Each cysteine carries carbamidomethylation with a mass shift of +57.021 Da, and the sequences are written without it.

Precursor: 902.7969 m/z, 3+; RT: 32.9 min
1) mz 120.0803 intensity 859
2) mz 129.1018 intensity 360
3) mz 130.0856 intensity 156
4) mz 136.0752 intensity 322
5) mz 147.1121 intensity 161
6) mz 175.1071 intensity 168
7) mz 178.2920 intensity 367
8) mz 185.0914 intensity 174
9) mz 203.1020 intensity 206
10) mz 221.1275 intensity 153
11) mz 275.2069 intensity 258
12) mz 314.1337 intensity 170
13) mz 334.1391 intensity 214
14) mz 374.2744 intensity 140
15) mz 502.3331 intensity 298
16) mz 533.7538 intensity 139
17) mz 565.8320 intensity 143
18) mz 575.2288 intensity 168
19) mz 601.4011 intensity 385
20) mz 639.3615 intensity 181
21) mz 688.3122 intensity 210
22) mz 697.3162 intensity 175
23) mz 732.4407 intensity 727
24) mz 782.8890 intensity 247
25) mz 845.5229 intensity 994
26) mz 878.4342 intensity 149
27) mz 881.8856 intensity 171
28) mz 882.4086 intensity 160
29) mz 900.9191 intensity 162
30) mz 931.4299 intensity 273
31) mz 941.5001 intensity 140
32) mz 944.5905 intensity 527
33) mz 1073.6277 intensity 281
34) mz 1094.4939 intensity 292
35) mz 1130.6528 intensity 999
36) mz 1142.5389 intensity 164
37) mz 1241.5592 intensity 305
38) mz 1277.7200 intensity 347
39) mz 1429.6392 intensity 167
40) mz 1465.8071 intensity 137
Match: TTEQDLKDYFSTFGEVLMVQVKK
Confidence: 0.99
Elemental formula: C122H192N28O39S; Matched intensity: 84%; Bonds covered: 17 of 22; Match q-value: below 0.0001; Source protein: TAR DNA-binding protein 43 (Tardbp, Q921F2); Position in protein: 115-137; Species: Mus musculus
Fragment annotation: 1130.65 (y10); 845.52 (y7); 120.08 (imm. F); 732.44 (y6); 944.59 (y8); 601.40 (y5); 129.10 (y1-H2O); 1277.72 (y11); 136.08 (imm. Y); 1241.56 (b10); 502.33 (y4); 1094.49 (b9); 1073.63 (y9); 931.43 (b8); 275.21 (y2); 334.14 (internal FGE); 688.31 (b6); 203.10 (b2); 639.36 (y11(2+)); 185.09 (b2-H2O); 881.89 (b15(2+)); 314.13 (b3-H2O); 575.23 (b5); 175.11 (a2); 1429.64 (b12); 147.11 (y1); 130.09 (y1-NH3); 565.83 (y10(2+)); 374.27 (y3); 1465.81 (y13)

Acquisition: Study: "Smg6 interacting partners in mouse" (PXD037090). This sample is of Mus musculus origin. Recorded for this sample: material: chromatoid body from testis; genotype: control (Smg6 floxed, Ngn3-Cre negative); extract: DDX4 immunoprecipitation (chromatoid body isolation). Digestion enzyme: trypsin. MS/MS on LTQ Orbitrap Elite, fragmentation by HCD.